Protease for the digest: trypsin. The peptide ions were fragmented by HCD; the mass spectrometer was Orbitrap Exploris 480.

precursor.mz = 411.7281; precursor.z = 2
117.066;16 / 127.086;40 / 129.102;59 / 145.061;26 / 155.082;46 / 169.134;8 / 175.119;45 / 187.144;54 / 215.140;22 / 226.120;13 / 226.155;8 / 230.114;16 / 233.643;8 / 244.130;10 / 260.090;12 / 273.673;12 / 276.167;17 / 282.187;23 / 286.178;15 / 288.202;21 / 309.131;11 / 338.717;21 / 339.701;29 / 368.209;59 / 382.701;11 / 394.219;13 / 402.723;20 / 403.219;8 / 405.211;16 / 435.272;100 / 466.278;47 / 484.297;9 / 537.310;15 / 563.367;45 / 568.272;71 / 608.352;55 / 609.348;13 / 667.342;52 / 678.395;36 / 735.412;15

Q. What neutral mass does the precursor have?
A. (m/z − 1.00728) × 2 = 821.442 Da.

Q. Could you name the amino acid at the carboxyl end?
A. Residue: arginine (R).

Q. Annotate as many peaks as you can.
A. 175.12 (y1); 288.20 (y2); 435.27 (y3); 563.37 (y4); 282.19 (y4++); 678.40 (y5); 339.70 (y5++); 735.41 (y6); 368.21 (y6++); 145.06 (b2); 260.09 (b3); 273.67 (y4-NH3++); 117.07 (a2); 402.72 (precursor-H2O++); 403.22 (precursor-NH3++); 244.13 (int(DK))

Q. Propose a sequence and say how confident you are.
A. SGDKFLR - confident

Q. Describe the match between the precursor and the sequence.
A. The theoretical value, m/z 411.7271, yields a relative error of +2.5 ppm.

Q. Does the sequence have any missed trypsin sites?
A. Cleavage did not occur after K4; the total is 1.

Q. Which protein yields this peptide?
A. Rhodanese-related sulfurtransferase (SAMN02745219_00175, A0A1M6AJZ1, Desulfofundulus thermosubterraneus), residues 80 to 86.